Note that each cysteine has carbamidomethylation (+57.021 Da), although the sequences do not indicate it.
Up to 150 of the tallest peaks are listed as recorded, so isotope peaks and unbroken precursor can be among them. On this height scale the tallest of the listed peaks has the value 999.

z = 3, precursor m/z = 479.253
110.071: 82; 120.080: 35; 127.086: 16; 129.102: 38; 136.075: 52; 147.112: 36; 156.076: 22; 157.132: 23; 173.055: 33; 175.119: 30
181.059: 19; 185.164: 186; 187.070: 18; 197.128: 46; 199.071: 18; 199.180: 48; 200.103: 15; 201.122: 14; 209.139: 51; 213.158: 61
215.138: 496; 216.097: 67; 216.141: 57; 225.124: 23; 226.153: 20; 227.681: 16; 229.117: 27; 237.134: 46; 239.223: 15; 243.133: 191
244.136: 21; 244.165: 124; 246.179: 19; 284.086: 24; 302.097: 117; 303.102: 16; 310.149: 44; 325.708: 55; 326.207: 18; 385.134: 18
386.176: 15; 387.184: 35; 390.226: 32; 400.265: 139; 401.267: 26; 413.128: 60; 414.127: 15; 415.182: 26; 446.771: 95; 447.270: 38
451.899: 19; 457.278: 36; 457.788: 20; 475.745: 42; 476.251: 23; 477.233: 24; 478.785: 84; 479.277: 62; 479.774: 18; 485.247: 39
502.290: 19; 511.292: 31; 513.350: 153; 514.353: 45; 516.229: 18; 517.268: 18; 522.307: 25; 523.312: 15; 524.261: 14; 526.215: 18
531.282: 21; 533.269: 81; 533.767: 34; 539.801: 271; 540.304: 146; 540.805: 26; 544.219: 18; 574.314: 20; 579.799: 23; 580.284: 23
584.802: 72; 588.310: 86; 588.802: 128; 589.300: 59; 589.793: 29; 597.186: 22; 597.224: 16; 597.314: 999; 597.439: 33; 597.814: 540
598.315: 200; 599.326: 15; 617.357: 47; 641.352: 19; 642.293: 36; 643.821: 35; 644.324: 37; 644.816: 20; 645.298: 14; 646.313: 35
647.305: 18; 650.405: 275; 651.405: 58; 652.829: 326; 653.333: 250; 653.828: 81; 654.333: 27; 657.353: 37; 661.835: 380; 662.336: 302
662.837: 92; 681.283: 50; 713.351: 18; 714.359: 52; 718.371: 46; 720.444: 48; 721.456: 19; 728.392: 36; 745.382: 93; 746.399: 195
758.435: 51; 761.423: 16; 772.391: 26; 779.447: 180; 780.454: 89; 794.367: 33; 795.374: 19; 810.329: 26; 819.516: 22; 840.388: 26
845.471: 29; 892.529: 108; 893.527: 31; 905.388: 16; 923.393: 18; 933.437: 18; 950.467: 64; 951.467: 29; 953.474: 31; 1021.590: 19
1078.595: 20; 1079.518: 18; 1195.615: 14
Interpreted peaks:
  147.112 y1 +K
  244.165 y2 +P
  400.265 y3 +R
  513.350 y4 +I
  650.405 y5 +H
  325.708 y5(2+)
  779.447 y6 +E
  390.226 y6(2+)
  892.529 y7 +L
  446.771 y7(2+)
  511.292 y8(2+) +E
  1078.595 y9 +G
  539.801 y9(2+)
  597.314 y10(2+) +N[+0.9840]
  661.835 y11(2+) +E
  243.133 b2 +LE
  415.182 b4 +N[+0.9840]G
  544.219 b5 +E
  923.393 b8 +LEH
  129.102 y1-H2O
  226.153 y2-H2O
  502.290 y8-H2O(2+)
  531.282 y9-NH3(2+)
  588.310 y10-H2O(2+)
  588.802 y10-NH3(2+)
  652.829 y11-H2O(2+)
  225.124 b2-H2O
  526.215 b5-H2O
  905.388 b8-H2O
  215.138 a2
  387.184 a4
  516.229 a5
  718.371 prec(2+)
  173.055 N[+0.9840]G internal
  187.070 GE internal
  284.086 EN[+0.9840]G-H2O internal
  302.097 EN[+0.9840]G internal
  110.071 imm. H
  216.141 a2 M+1
  244.136 b2 M+1
  303.102 EN[+0.9840]G internal M+1
  326.207 y5(2+) M+1
  401.267 y3 M+1
  447.270 y7(2+) M+1
  514.353 y4 M+1
  540.304 y9(2+) M+1
  540.805 y9(2+) M+2
  589.300 y10-NH3(2+) M+1
  597.814 y10(2+) M+1
  598.315 y10(2+) M+2
  651.405 y5 M+1
  653.333 y11-H2O(2+) M+1
  653.828 y11-H2O(2+) M+2
  654.333 y11-H2O(2+) M+3
  662.336 y11(2+) M+1
  662.837 y11(2+) M+2
  780.454 y6 M+1
  893.527 y7 M+1
Top hit: LEN[+0.9840]GELEHIRPK
Probability correct: 99%
PTMs: deamidation on N3; Molecular formula: C62H102N18O21; Matched intensity: 69%; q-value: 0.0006; Neutral mass: 1434.737 Da

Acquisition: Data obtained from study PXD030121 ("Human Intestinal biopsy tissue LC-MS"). Species of origin: Homo sapiens. Experimental condition: material: colon biopsy tissue; clinical group: severe ulcerative colitis; treatment: none (no infliximab history). Digested with trypsin. Run on Orbitrap Exploris 480, fragmented with HCD.